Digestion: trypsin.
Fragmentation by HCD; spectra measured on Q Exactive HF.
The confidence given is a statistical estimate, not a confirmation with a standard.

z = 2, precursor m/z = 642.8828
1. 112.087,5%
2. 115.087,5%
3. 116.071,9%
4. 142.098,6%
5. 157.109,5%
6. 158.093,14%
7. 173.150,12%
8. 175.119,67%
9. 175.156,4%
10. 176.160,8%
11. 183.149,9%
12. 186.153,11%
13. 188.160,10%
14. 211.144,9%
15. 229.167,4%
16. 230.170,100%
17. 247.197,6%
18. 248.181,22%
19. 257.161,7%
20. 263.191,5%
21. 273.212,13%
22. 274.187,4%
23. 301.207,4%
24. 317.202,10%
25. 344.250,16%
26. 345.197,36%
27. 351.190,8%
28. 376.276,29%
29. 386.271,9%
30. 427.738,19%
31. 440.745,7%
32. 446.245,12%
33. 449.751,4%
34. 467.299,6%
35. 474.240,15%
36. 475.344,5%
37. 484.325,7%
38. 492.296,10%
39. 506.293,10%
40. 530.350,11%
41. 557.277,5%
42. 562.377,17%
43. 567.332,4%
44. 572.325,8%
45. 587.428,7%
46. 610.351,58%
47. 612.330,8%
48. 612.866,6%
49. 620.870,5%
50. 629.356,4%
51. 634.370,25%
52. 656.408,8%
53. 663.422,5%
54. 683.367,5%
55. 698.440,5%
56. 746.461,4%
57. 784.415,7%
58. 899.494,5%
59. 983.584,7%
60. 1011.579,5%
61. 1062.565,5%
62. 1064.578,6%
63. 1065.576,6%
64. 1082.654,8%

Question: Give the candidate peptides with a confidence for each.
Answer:
1. (+229.16)-RNEATPLVR [0.99]

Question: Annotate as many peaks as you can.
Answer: 112.087 (imm. R-NH3), 157.109 (y1-H2O), 158.093 (y1-NH3), 175.119 (y1), 230.170 (tag ion), 257.161 (y2-NH3), 274.187 (y2), 386.271 (b1), 440.745 (b6-H2O(2+)), 449.751 (b6(2+)), 467.299 (y4-NH3), 484.325 (y4), 506.293 (b7(2+)), 612.330 (b3-NH3), 629.356 (b3), 634.370 (p-NH3(2+)), 656.408 (y6), 683.367 (b4-NH3), 784.415 (b5-NH3), 899.494 (y8), 983.584 (a7), 1011.579 (b7)

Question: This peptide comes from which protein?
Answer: Bicarbonate transporter-like transmembrane domain-containing protein (EHUX00137_LOCUS41631, A0A7S3X0N8), residues 357 to 365; the same sequence is also encoded elsewhere (other genes: 1).

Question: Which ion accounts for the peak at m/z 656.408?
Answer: The signal at m/z 656.408 corresponds to y6, namely the last 6 residues (ATPLVR), charge 1+.